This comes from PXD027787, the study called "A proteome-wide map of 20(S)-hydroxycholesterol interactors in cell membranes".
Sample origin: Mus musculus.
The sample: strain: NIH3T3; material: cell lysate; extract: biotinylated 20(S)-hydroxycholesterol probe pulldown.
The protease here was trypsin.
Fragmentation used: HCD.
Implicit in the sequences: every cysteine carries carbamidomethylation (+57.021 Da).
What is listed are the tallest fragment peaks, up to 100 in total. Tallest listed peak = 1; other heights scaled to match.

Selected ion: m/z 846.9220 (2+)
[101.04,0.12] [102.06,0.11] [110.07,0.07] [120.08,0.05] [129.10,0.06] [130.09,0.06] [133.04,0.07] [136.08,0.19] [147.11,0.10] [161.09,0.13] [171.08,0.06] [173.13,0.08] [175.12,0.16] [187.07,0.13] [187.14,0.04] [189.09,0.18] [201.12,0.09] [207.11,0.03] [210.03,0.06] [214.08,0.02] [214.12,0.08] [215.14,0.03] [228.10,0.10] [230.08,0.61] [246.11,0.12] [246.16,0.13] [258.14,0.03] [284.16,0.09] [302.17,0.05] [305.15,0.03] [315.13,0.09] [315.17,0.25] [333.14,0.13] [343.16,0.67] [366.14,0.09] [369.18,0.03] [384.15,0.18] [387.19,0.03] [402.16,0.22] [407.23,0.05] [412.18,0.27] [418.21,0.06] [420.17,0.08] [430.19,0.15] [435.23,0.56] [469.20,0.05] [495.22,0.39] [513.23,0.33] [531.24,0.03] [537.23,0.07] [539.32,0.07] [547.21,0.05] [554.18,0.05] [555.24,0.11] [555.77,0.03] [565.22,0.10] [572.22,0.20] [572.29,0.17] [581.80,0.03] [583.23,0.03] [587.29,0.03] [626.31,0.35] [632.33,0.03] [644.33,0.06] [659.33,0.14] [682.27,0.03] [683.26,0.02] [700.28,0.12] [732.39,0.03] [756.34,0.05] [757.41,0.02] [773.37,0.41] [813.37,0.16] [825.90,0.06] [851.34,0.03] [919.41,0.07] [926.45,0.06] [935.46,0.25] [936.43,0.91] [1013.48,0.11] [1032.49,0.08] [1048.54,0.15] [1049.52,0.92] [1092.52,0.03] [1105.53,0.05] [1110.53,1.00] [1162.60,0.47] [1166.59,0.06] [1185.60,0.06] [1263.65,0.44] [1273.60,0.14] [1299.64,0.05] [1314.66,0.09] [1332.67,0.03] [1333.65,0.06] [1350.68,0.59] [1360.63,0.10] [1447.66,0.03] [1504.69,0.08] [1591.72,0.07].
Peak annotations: y1 at 175.12; y3 at 435.23; y4 at 572.29; y5 at 659.33; y6 at 773.37; y7 at 936.43; y8 at 1049.52; y9 at 1162.60; y9++ at 581.80; y10 at 1263.65; y10++ at 632.33; y11 at 1350.68; y12++ at 732.39; b1 at 101.04; b2 at 230.08; b3 at 343.16; b4 at 430.19; b5 at 531.24; b6 at 644.33; b7 at 757.41; y3-NH3 at 418.21; y6-NH3 at 756.34; y7-NH3 at 919.41; y8-NH3 at 1032.49; y11-H2O at 1332.67; y11-NH3 at 1333.65; b4-H2O at 412.18; b5-H2O at 513.23; b6-H2O at 626.31; a3 at 315.17; int ST-CO at 161.09; int ST-H2O at 171.08; int LS-CO at 173.13; int TL-CO at 187.14; int ST at 189.09; int LS at 201.12; int TL at 215.14; int LST-H2O at 284.16; int LST at 302.17; Imm-E at 102.06; Imm-H at 110.07; Imm-Y at 136.08
Ranking:
- [+43.0058]-GELSTLLYNSHPYR - 90%
Mods: carbamylation on the N-terminus
Formula: C75H113N21O24
Calculated mass: 1691.8267 Da
Mass error: +1.6 ppm
Share of listed intensity explained: 61%
Backbone bonds with an ion: 12 of 13
Organism: Mus musculus